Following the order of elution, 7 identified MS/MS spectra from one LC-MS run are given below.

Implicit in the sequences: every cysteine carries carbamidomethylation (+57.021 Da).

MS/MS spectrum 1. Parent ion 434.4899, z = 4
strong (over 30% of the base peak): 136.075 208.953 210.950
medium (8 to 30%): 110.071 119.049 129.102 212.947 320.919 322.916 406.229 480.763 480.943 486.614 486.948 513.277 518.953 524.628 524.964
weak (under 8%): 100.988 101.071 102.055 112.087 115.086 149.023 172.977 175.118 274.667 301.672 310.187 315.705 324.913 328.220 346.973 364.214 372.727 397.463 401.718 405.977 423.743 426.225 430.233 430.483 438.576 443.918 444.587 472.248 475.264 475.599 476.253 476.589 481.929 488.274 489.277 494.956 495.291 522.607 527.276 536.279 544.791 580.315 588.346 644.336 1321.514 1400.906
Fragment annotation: 489.277: y4, 588.346: y5 +V, 372.727: y6++ +R, 480.763: y8++ +TD, 544.791: y9++ +Q, 580.315: y10++ +A, 644.336: y11++ +Q, 481.929: y12+++ +R, 524.628: y13+++ +K, 472.248: y4-NH3, 364.214: y6-NH3++, 536.279: y9-NH3++, 101.071: Q immonium, 112.087: R-NH3 immonium, 136.075: Y immonium, 524.964: y13+++ 13C
Interpretation: YKRQAQTDRVSLRN
Confidence: very strong, 99%

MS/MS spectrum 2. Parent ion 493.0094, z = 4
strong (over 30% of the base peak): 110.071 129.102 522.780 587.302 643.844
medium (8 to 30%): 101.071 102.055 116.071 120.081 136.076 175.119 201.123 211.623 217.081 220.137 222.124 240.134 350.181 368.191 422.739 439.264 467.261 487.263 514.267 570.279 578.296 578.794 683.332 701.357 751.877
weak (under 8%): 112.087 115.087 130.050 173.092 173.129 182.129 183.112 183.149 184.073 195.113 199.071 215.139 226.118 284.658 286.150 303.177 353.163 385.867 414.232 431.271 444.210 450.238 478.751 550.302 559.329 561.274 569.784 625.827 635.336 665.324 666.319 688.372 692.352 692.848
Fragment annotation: 175.119: y1 +R, 303.177: y2 +Q, 431.271: y3 +K, 559.329: y4 +Q, 688.372: y5 +E, 422.739: y6++ +R, 487.263: y7++ +E, 522.780: y8++ +A, 587.302: y9++ +E, 643.844: y10++ +L, 701.357: y11++ +D, 751.877: y12++ +T, 240.134: b2 +[-17.0265]-QK, 368.191: b3 +Q, 467.261: b4 +V, 284.658: b5++ +T, 683.332: b6 +D, 286.150: y2-NH3, 478.751: y7-NH3++, 514.267: y8-NH3++, 578.296: y9-H2O++, 635.336: y10-NH3++, 692.352: y11-H2O++, 692.848: y11-NH3++, 222.124: b2-H2O, 350.181: b3-H2O, 450.238: b4-NH3, 550.302: b5-H2O, 665.324: b6-H2O, 439.264: a4, 173.129: internal VT-CO, 183.112: internal VT-H2O, 199.071: internal TD-H2O, 201.123: internal VT, 217.081: internal TD, 444.210: internal QVTD, 101.071: Q immonium, 102.055: E immonium, 112.087: R-NH3 immonium, 578.794: y9-H2O++ 13C
Interpretation: [-17.0265]-QKQVTDLEAEREQKQR
Confidence: very strong, 99%

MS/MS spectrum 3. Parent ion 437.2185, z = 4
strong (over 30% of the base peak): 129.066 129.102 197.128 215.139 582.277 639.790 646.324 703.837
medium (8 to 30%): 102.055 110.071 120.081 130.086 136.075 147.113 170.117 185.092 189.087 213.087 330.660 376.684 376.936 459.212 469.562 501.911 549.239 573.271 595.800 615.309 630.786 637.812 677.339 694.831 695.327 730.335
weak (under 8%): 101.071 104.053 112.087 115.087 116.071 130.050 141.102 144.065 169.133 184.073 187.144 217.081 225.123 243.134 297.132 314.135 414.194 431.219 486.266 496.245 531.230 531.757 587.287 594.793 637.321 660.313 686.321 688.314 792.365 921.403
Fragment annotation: 147.113: y1 +K, 677.339: y5, 792.365: y6 +D, 921.403: y7 +E, 595.800: y9++ +LR, 646.324: y10++ +T, 431.219: y10+++, 703.837: y11++ +D, 469.562: y11+++, 501.911: y12+++ +P, 376.684: y12++++, 243.134: b2 +EI, 129.102: y1-H2O, 130.086: y1-NH3, 660.313: y5-NH3, 330.660: y5-NH3++, 587.287: y9-NH3++, 637.321: y10-H2O++, 637.812: y10-NH3++, 694.831: y11-H2O++, 695.327: y11-NH3++, 225.123: b2-H2O, 102.055: a1, 215.139: a2, 185.092: internal PD-CO, 189.087: internal DT-CO, 213.087: internal PD, 217.081: internal DT, 314.135: internal PDT, 486.266: internal DTLR, 531.230: internal DQMR, 101.071: Q immonium, 104.053: M immonium, 112.087: R-NH3 immonium, 376.936: y12++++ 13C
Interpretation: EIPDTLREDQMRDK
Confidence: very strong, 99%

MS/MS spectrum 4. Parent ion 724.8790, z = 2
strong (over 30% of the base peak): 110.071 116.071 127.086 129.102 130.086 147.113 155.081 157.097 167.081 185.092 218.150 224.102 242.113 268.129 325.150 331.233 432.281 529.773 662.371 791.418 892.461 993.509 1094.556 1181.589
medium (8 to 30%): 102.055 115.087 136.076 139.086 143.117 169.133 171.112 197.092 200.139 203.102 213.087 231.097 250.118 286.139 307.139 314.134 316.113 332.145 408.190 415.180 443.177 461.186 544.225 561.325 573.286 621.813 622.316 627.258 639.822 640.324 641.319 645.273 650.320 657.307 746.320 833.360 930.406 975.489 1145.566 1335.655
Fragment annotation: 147.113: y1 +K, 218.150: y2 +A, 331.233: y3 +I, 432.281: y4 +T, 561.325: y5 +E, 662.371: y6 +T, 791.418: y7 +E, 892.461: y8 +T, 993.509: y9 +T, 1094.556: y10 +T, 1181.589: y11 +S, 639.822: y12++ +P, 1335.655: y13 +G, 171.112: b2 +IG, 129.102: y1-H2O, 130.086: y1-NH3, 200.139: y2-H2O, 975.489: y9-H2O, 640.324: b7-H2O, 143.117: a2, 224.102: internal GPS-H2O, 242.113: internal GPS, 268.129: internal PST-H2O, 286.139: internal PST, 314.134: internal TTE-H2O, 332.145: internal TTE, 461.186: internal TETE, 102.055: E immonium
Interpretation: IGPSTTTETETIAK
Confidence: very strong, 99%

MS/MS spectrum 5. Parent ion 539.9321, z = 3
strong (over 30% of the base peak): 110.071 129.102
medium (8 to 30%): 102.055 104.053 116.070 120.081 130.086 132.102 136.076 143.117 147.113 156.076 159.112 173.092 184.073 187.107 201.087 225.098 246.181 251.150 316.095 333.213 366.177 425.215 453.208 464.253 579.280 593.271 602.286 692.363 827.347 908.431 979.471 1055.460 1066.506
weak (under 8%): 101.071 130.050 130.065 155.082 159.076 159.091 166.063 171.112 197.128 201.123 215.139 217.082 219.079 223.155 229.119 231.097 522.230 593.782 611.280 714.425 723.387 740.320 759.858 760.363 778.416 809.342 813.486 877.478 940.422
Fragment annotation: 147.113: y1 +K, 246.181: y2 +V, 333.213: y3 +S, 464.253: y4 +M, 579.280: y5 +D, 692.363: y6 +I, 908.431: y8 +SE, 979.471: y9 +A, 1066.506: y10 +S, 602.286: y11++ +H, 759.858: y14++ +SDL, 187.107: b2 +VS, 129.102: y1-H2O, 130.086: y1-NH3, 159.112: a2, 159.076: internal SA, 201.123: internal DL-CO, 217.082: internal SE, 219.079: internal MS, 223.155: internal LH-CO, 225.098: internal HS, 229.119: internal DL, 251.150: internal LH, 366.177: internal DLH, 453.208: internal SDLH, 102.055: E immonium, 104.053: M immonium, 110.071: H immonium, 760.363: y14++ 13C
Interpretation: VSDLHSASEIDMSVK
Confidence: very strong, 99%

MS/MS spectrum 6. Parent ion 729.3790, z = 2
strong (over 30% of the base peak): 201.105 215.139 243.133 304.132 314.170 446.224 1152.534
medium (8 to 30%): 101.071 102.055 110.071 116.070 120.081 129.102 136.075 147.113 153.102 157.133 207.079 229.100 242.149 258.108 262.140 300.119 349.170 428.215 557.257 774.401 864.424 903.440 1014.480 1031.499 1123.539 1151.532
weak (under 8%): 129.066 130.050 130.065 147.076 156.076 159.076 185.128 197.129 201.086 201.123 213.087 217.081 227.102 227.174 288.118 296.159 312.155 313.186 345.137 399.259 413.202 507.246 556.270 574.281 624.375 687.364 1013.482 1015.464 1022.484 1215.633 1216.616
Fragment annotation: 147.113: y1 +K, 262.140: y2 +D, 349.170: y3 +S, 446.224: y4 +P, 574.281: y5 +Q, 687.364: y6 +L, 774.401: y7 +S, 903.440: y8 +E, 1031.499: y9 +Q, 243.133: b2 +IE, 314.170: b3 +A, 129.102: y1-H2O, 428.215: y4-H2O, 556.270: y5-H2O, 557.257: y5-NH3, 1013.482: y9-H2O, 1014.480: y9-NH3, 507.246: y9-H2O++, 296.159: b3-H2O, 215.139: a2, 157.133: internal AI-CO, 185.128: internal AI, 201.086: internal EA, 201.123: internal SL, 217.081: internal ES, 242.149: internal IQ, 258.108: internal QE, 300.119: internal PSD, 313.186: internal AIQ, 101.071: Q immonium, 102.055: E immonium
Interpretation: IEAIQESLQPSDK
Confidence: very strong, 99%

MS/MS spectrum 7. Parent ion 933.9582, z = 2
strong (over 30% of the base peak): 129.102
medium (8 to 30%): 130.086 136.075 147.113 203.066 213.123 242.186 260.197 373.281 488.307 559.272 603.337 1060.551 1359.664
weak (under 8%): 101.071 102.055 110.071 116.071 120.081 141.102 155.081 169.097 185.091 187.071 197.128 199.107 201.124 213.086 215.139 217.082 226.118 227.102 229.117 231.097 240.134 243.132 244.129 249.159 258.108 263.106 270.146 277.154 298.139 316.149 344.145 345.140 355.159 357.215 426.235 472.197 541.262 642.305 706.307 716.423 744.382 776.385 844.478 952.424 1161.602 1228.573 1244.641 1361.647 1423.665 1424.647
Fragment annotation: 147.113: y1 +K, 260.197: y2 +L, 373.281: y3 +I, 488.307: y4 +D, 603.337: y5 +D, 716.423: y6 +L, 844.478: y7 +Q, 1060.551: y9 +SE, 1161.602: y10 +T, 1423.665: y12 +DM[+15.9949], 776.385: y13++ +K, 203.066: b2 +SD, 316.149: b3 +L, 559.272: b5 +KD, 706.307: b6 +M[+15.9949], 129.102: y1-H2O, 130.086: y1-NH3, 242.186: y2-H2O, 1244.641: y11-CH4SO, 1359.664: y12-CH4SO, 744.382: y13-CH4SO++, 298.139: b3-H2O, 426.235: b4-H2O, 541.262: b5-H2O, 642.305: b6-CH4SO, 344.145: internal LDD, 345.140: internal SEQ, 357.215: internal DLK, 101.071: Q immonium, 102.055: E immonium
Interpretation: SDLKDM[+15.9949]TSEQLDDILK
Confidence: very strong, 99%

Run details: Derived from Homo sapiens. Sample details: strain: EBV-transformed B-lymphoblastoid cell line; material: cells; medium: RPMI with 10% fetal calf serum; extract: HLA-DQ bound peptides, anti-DQ affinity purification and acid elution; method: nano-LC C18, Q Exactive data-dependent acquisition, positive mode. The fragments were produced by HCD.